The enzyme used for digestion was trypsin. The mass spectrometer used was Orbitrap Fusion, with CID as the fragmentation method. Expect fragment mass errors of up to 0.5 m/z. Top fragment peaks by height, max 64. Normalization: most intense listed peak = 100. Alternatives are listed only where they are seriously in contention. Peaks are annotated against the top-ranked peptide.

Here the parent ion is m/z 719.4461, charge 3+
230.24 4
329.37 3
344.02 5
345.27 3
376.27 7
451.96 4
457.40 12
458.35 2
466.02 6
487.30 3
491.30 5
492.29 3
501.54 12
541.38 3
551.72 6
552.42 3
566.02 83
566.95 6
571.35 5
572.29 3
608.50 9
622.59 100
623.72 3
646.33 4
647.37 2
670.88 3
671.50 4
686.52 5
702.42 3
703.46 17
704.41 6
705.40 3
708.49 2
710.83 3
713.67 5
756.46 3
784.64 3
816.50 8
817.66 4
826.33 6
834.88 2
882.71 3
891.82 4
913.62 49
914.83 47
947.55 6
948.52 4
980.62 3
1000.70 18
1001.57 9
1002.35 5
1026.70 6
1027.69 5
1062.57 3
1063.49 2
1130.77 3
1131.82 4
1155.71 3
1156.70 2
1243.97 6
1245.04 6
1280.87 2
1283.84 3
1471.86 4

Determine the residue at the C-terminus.
R, arginine.

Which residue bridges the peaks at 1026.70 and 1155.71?
It works out to 129.01, which fits glutamate (E) (residue mass 129.04).

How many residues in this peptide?
The peptide is 16 residues long.

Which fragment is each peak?
m/z 622.59: b7++
m/z 566.02: b6++
m/z 913.62: y9
m/z 703.46: y7
m/z 457.40: y9++
m/z 501.54: b5++
m/z 816.50: y8
m/z 1243.97: b7
m/z 1245.04: b7 13C
m/z 704.41: y7 13C
m/z 1026.70: y10
m/z 686.52: b2
m/z 571.35: y5-H2O
m/z 817.66: y8 13C
m/z 891.82: b13++
m/z 670.88: b8++
m/z 1130.77: b6
m/z 329.37: b1
m/z 784.64: b11++
m/z 1155.71: y11

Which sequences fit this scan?
  [+229.1629]-VK[+229.1629]PFAELPLGGTILSR [0.99]